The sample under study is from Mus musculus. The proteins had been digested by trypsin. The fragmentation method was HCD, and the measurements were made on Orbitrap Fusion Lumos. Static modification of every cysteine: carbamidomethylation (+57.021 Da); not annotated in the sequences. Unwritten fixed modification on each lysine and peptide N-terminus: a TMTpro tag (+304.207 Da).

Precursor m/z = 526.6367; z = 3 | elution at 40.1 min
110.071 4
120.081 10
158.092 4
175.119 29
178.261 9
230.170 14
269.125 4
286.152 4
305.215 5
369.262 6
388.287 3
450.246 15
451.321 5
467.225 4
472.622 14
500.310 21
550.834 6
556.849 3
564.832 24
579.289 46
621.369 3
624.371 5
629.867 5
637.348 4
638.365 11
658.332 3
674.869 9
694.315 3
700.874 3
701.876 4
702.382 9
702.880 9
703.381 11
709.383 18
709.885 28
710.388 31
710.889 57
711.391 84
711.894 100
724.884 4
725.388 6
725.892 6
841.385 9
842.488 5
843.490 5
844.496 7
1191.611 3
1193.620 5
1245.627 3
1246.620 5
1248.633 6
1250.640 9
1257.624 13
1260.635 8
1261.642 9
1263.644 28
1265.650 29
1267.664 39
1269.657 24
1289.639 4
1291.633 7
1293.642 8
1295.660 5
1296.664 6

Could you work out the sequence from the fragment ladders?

The precursor at m/z 526.6367, charge 3+, has a neutral mass of 1576.888 Da.

From the C-terminus, the y series, with water plus one proton (19.018) as its origin:
y1 175.119: +156.101 = R
y3 450.246: +275.127 = perhaps F + Q (order unknown)
y4 579.289: +129.043 = E
y5 694.315: +115.026 = D
y6 841.385: +147.070 = F
From the last y ion to the whole peptide (MH+): 736.51 = K(+304.21) with the terminal +304.21

Result: KFDE<275.127>R, incomplete where a mass is shown.

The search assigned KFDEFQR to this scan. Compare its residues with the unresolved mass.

275.127 Da is FQ, whose residues add up to 275.127.
Total: 1576.886 Da calculated, 1576.888 Da from the precursor.

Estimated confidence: very high, 99%
Ion assignments: 120.081 -> Imm-F; 158.092 -> y1-NH3; 175.119 -> y1; 286.152 -> y2-NH3; 305.215 -> tag ion; 369.262 -> b1++; 450.246 -> y3; 500.310 -> b3++; 564.832 -> b4++; 579.289 -> y4; 638.365 -> b5++; 694.315 -> y5; 841.385 -> y6